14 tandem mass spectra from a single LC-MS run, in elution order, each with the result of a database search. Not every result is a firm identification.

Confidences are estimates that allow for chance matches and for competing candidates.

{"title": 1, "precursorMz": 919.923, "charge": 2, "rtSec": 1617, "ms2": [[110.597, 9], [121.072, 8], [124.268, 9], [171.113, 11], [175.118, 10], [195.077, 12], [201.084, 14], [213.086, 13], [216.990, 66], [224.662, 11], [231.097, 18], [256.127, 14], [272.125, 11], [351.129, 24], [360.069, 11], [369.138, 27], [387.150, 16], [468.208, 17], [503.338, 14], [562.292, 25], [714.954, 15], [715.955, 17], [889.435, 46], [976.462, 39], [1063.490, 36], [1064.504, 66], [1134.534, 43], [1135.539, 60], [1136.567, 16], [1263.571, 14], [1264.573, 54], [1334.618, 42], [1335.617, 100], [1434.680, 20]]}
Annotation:
  175.118 y1
  562.292 y5
  889.435 y8
  976.462 y9
  1063.490 y10
  1134.534 y11
  1263.571 y12
  1334.618 y13
  231.097 b2
  213.086 b2-H2O
  387.150 b4-H2O
  272.125 int AEA
  1135.539 y11 M+1
  1264.573 y12 M+1
  1335.617 y13 M+1
Putative peptide: ETSSVAEASSPTESQATR selected as M+1 - near certain, 99%
Theoretical neutral mass: 1836.8337 Da
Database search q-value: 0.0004

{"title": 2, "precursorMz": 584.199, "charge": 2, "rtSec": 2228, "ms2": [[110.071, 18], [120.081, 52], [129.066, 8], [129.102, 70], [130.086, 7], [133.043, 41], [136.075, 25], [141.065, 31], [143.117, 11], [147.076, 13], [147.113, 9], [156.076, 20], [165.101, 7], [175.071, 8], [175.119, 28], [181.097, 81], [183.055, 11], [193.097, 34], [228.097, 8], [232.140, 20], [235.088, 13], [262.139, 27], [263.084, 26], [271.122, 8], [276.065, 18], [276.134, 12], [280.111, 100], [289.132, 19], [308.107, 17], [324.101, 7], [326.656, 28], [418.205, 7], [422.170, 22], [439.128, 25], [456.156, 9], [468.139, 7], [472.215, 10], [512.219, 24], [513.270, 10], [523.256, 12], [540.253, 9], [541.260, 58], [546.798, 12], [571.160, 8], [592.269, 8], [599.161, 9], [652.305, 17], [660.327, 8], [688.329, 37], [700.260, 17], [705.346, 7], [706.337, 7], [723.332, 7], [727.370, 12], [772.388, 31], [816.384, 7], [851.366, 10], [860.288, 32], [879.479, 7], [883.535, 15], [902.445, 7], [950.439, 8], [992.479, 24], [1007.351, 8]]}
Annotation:
  262.139 y2
  422.170 y3
  700.260 y5
  860.288 y6
  1007.351 y7
  308.107 b2
  468.139 b3
  133.043 a1
  280.111 a2
  439.128 int C[Carbamidomethyl]DY
  599.161 int C[Carbamidomethyl]DYC[Carbamidomethyl]
  120.081 F immonium
  136.075 Y immonium
Putative peptide: C[Carbamidomethyl]FC[Carbamidomethyl]DYC[Carbamidomethyl]KD - toss-up, 60%

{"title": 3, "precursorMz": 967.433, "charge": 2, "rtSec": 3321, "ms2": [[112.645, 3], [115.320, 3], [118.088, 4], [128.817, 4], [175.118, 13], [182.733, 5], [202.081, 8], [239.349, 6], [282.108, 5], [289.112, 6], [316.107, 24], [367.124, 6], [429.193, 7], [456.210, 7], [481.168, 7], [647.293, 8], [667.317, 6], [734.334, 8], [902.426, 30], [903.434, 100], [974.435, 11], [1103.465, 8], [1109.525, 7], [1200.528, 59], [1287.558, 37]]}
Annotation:
  316.107 y2
  429.193 y3
  974.435 y10
  1103.465 y11
  1200.528 y12
  1287.558 y13
  647.293 b7
  734.334 b8
  202.081 int SN
  289.112 int SSN
Putative peptide: TGSSSNISPEGSGGSSLLHC[Carbamidomethyl] - very likely, 90%
Theoretical neutral mass: 1932.8483 Da
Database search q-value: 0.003

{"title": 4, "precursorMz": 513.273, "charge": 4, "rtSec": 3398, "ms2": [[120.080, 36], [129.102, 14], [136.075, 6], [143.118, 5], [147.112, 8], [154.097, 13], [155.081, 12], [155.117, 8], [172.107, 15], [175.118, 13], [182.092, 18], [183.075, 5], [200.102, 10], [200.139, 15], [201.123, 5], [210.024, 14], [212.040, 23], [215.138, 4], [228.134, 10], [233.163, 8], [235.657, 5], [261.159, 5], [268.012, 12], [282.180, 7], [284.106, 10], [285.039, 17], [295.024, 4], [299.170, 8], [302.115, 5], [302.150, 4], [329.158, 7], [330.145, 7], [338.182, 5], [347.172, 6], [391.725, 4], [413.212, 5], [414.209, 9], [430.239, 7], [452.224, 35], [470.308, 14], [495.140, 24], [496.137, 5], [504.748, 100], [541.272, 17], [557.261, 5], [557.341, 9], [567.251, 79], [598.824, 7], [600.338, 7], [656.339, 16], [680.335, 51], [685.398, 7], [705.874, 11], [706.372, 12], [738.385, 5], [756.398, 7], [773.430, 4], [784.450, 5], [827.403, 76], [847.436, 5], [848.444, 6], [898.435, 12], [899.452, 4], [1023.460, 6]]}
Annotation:
  147.112 y1
  598.824 y9++
  656.339 y10++
  705.874 y11++
  228.134 b2
  299.170 b3
  413.212 b4
  541.272 b5
  129.102 y1-H2O
  200.139 a2
  136.075 Y immonium
  706.372 y11++ M+1
Putative peptide: [Carbamidomethyl]-AVANQVVDNYYRPDLKK - toss-up, 40%

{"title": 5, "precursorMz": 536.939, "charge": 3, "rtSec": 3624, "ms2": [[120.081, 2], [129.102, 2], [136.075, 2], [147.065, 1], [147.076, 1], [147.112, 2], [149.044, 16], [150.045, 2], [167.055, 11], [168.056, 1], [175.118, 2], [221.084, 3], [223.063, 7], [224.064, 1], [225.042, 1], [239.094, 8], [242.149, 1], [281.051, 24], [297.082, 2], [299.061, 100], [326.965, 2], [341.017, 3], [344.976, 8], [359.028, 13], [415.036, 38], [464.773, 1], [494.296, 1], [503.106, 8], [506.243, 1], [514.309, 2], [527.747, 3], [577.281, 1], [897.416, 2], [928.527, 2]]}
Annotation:
  175.118 y1
  514.309 y4
  928.527 y8
  464.773 y8++
  242.149 b2
  120.081 F immonium
  136.075 Y immonium
Putative peptide: IQYDC[Carbamidomethyl]PGFLPNKR selected as M+1 - toss-up, 45%

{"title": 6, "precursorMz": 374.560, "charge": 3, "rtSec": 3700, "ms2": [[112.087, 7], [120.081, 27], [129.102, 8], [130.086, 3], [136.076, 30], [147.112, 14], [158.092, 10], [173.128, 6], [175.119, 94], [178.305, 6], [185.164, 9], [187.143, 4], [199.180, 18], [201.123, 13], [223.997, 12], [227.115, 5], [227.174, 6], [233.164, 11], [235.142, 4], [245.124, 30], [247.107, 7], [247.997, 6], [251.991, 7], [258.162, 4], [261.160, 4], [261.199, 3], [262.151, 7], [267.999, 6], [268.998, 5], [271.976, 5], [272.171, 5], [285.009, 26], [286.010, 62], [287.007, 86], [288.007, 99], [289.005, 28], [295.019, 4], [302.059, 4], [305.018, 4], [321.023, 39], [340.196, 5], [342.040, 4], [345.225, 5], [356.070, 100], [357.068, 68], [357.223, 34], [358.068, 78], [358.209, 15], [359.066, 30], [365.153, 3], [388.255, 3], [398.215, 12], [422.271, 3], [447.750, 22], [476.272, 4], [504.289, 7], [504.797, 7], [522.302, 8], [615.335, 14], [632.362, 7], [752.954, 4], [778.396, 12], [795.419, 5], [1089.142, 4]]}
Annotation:
  175.119 y1
  272.171 y2
  632.362 y5
  795.419 y6
  398.215 y6++
  447.750 y7++
  504.289 y8++
  227.174 b2
  158.092 y1-NH3
  615.335 y5-NH3
  778.396 y6-NH3
  199.180 a2
  112.087 R-NH3 immonium
  120.081 F immonium
  136.076 Y immonium
Putative peptide: IIVYGFRPR selected as M+1 - near certain, 99%
Theoretical neutral mass: 1119.6553 Da
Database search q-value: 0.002

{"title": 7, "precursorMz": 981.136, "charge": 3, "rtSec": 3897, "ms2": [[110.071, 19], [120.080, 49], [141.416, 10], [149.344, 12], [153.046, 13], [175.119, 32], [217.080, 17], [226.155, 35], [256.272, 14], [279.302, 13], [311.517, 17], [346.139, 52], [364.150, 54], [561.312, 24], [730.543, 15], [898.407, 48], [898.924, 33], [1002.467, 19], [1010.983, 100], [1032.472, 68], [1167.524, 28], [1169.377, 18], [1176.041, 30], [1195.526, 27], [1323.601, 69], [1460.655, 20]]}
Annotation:
  175.119 y1
  1032.472 y9
  1195.526 y10
  1323.601 y12
  1460.655 y13
  898.407 y16++
  1010.983 y18++
  1176.041 y21++
  217.080 b2
  364.150 b3
  1002.467 y18-NH3++
  1167.524 y21-NH3++
  346.139 b3-H2O
  226.155 int PK
  561.312 int PKPTH
  110.071 H immonium
  120.080 F immonium
Putative peptide: ESFLLNTDPKPTHHGAYPNETFGPDR selected as M+1 - very likely, 90%
Theoretical neutral mass: 2939.3838 Da
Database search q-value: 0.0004

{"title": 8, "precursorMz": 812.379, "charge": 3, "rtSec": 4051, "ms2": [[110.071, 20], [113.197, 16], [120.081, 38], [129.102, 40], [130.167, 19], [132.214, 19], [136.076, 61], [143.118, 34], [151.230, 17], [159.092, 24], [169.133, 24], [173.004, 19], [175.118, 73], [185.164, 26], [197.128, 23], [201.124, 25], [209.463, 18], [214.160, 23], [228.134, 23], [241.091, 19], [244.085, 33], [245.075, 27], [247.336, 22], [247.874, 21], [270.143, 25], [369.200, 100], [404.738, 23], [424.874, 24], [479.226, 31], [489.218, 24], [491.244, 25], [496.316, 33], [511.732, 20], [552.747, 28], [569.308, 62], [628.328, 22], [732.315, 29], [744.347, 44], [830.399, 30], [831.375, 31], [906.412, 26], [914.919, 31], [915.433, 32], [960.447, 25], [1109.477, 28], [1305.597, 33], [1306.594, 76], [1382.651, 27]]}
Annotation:
  175.118 y1
  369.200 y2
  744.347 y5
  831.375 y6
  1109.477 y8
  1305.597 y10
  914.919 y16++
  201.124 b2
  489.218 y7-NH3++
  906.412 y16-NH3++
  270.143 b3-H2O
  110.071 H immonium
  136.076 Y immonium
Putative peptide: LSSYGVPNGPSAPVDYSPYDH[Carbamidomethyl]R - toss-up, 40%

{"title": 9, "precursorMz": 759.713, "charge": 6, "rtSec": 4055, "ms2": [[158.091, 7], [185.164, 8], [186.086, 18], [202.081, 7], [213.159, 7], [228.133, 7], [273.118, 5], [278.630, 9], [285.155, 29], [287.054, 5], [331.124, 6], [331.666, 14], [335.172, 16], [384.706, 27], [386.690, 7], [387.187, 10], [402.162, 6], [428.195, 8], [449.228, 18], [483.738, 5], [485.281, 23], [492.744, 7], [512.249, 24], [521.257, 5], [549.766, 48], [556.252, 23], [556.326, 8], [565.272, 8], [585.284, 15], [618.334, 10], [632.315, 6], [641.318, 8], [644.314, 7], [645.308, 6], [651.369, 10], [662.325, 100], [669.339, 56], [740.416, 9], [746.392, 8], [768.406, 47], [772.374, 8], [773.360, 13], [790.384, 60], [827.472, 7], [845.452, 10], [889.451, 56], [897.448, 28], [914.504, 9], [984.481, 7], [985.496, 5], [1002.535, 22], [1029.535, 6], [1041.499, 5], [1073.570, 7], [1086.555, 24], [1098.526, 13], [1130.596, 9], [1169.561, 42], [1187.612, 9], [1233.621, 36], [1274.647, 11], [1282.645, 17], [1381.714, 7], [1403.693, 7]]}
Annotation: no assignments
Putative peptide: not identified

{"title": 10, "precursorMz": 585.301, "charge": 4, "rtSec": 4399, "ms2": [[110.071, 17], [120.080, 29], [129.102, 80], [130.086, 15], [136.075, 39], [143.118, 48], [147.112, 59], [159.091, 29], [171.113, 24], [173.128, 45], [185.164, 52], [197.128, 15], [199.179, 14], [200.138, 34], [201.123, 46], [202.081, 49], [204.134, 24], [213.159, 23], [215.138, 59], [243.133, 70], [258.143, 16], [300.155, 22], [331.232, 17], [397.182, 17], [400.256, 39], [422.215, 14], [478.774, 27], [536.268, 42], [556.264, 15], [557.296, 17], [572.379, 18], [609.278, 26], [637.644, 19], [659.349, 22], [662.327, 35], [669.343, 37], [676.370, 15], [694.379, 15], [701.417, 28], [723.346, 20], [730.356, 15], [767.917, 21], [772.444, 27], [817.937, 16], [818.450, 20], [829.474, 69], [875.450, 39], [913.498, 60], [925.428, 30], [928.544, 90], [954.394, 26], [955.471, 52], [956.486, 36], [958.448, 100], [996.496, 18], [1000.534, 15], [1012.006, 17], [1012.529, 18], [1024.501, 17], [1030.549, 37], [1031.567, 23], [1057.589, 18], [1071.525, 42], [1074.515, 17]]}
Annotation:
  147.112 y1
  204.134 y2
  400.256 y4
  676.370 y6
  1030.549 y9
  817.937 y14++
  875.450 y15++
  955.471 y16++
  1012.006 y17++
  201.123 b2
  129.102 y1-H2O
  130.086 y1-NH3
  659.349 y6-NH3
  1012.529 y9-H2O
  173.128 a2
  120.080 F immonium
Putative peptide: LSNLC[Carbamidomethyl]DTFVKEPEKEFPVGK selected as M+1 - near certain, 98%
Theoretical neutral mass: 2336.1722 Da
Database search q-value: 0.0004

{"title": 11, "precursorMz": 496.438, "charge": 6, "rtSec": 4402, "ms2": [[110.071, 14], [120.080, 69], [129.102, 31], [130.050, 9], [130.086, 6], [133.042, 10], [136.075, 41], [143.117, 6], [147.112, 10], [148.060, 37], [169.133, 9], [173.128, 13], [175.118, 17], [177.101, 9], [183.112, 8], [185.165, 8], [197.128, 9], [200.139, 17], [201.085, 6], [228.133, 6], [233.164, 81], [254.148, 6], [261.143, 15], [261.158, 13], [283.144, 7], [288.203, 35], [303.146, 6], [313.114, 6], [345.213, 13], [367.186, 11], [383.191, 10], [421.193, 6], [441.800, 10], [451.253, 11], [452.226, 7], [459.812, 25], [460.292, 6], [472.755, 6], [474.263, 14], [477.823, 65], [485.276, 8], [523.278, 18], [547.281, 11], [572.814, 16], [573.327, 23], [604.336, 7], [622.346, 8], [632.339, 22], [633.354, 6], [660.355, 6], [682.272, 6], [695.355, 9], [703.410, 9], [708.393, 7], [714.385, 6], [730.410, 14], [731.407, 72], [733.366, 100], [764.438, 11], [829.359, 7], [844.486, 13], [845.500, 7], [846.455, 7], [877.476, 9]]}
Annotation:
  175.118 y1
  764.438 y7
  451.253 y8++
  523.278 y10++
  572.814 y11++
  622.346 y12++
  228.133 b2
  200.139 a2
  110.071 H immonium
  133.042 C(cam) immonium
  136.075 Y immonium
Putative peptide: NILC[Carbamidomethyl]EVVDKHHASILVVGSHGYGAIKR selected as M+1 - very likely, 90%
Theoretical neutral mass: 2971.5814 Da
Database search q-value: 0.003

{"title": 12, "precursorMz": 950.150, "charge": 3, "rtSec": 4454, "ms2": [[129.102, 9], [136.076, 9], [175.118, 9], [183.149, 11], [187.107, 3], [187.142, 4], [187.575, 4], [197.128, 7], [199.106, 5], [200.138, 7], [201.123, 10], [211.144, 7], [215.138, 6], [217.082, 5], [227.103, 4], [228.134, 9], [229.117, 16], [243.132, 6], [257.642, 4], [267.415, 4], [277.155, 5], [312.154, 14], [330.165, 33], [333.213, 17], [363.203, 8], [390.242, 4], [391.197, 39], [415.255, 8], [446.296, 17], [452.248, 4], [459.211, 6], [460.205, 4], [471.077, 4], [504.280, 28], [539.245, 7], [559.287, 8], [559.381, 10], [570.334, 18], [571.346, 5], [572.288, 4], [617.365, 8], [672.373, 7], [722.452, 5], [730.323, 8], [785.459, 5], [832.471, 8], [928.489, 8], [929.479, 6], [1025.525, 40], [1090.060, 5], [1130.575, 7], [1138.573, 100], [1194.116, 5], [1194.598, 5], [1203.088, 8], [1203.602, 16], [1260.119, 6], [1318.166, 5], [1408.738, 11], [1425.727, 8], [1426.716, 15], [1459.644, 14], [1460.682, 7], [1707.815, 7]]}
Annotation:
  175.118 y1
  570.334 y5
  928.489 y9
  1408.738 y15
  832.471 y17++
  1025.525 y20++
  1090.060 y21++
  1138.573 y22++
  1203.088 y23++
  215.138 b2
  330.165 b3
  572.288 b5
  277.155 y5-NH3++
  1194.598 y23-NH3++
  197.128 b2-H2O
  312.154 b3-H2O
  187.142 a2
  199.106 int EP-CO
  200.138 int LN-CO
  201.123 int DL-CO
  217.082 int TD
  227.103 int EP
  228.134 int LN
  229.117 int DL
  243.132 int LE
Putative peptide: LTDLEPEPC[Carbamidomethyl]EVRPAAGAIGATEPALNR selected as M+1 - very likely, 90%
Theoretical neutral mass: 2846.4233 Da
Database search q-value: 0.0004

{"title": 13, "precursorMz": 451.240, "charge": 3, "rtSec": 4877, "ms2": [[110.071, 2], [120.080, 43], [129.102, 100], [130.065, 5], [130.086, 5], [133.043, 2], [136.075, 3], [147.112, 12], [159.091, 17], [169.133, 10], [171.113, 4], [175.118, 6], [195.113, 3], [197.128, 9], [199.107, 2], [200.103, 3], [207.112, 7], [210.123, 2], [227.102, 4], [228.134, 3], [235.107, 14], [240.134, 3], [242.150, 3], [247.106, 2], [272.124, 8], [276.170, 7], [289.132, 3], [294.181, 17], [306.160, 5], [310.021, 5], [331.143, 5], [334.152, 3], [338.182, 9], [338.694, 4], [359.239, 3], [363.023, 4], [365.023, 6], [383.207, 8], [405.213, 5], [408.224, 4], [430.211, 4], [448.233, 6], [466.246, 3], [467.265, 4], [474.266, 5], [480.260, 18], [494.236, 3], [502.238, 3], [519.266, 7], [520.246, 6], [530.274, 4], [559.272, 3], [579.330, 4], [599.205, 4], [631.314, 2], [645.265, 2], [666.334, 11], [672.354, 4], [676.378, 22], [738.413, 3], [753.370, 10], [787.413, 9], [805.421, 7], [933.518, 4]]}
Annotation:
  147.112 y1
  294.181 y2
  480.260 y3
  579.330 y4
  676.378 y5
  338.694 y5++
  805.421 y6
  933.518 y7
  467.265 y7++
  272.124 b2
  130.086 y1-NH3
  276.170 y2-H2O
  787.413 y6-H2O
  129.102 a1
  169.133 int PV-CO
  197.128 int PV
  199.107 int EP-CO
  227.102 int EP
  306.160 int WF-CO
  334.152 int WF
  383.207 int PVW
  405.213 int FKE
  530.274 int PVWF
  120.080 F immonium
  159.091 W immonium
Putative peptide: [Carbamidomethyl]-VDFKEPVWFK - likely, 70%

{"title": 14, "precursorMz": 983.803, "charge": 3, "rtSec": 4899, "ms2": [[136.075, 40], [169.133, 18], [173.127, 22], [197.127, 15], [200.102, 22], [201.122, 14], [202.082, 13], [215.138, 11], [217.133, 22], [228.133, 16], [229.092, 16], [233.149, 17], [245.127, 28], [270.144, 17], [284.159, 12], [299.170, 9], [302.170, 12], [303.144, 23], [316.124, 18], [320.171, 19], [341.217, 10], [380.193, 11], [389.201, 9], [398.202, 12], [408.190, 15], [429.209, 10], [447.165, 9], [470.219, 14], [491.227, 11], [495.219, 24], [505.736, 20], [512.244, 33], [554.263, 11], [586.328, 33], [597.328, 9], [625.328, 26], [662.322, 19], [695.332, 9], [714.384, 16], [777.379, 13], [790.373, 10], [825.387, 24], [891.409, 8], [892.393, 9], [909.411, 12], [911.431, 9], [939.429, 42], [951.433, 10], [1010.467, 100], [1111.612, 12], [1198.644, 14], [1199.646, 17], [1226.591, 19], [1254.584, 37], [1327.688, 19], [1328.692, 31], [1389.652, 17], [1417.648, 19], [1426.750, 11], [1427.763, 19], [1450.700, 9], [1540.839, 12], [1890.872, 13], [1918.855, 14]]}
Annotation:
  233.149 y2
  320.171 b2
  662.322 b6
  825.387 b7
  939.429 b8
  470.219 b8++
  1010.467 b9
  505.736 b9++
  554.263 b10++
  1254.584 b11
  1417.648 b12
  1918.855 b18
  215.138 y2-H2O
  302.170 y3-H2O
  389.201 y4-H2O
  303.144 b2-NH3
  911.431 a8
  1226.591 a11
  1389.652 a12
  1890.872 a18
  229.092 int NGG
  284.159 int PVS
  316.124 int SNN
  398.202 int PVSN
  408.190 int PFY
  429.209 int SNNI
  512.244 int PVSNN
  625.328 int PVSNNI
  136.075 Y immonium
Putative peptide: YRPSSAYNAPFYTTNGGAPVSNNISSLT - very likely, 90%
Theoretical neutral mass: 2948.3941 Da
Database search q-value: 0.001

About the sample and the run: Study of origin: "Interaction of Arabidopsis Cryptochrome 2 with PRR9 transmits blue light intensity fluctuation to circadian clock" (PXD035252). Organism of origin: Arabidopsis thaliana. The study asks how blue light intensity reaches the Arabidopsis circadian clock, showing that CRY2 binds the clock protein PRR9 and limits its phosphorylation. Immunoprecipitation-mass spectrometry of PRR9-GFP from blue-light-exposed transgenic seedlings, in biological replicates, was used to map in vivo PRR9 phosphorylation sites. Sample details: genotype: PRR9:PRR9-GFP transgenic; material: seedlings; treatment: blue light 40 µmol m-2 s-1; time: 5 h blue light from ZT0 (ZT5); medium: MS medium with 3% sucrose; extract: GFP-Trap immunoprecipitation of PRR9-GFP, on-bead trypsin digest. Protease for the digest: trypsin. MS instrument: Orbitrap Fusion Lumos | fragmentation: HCD.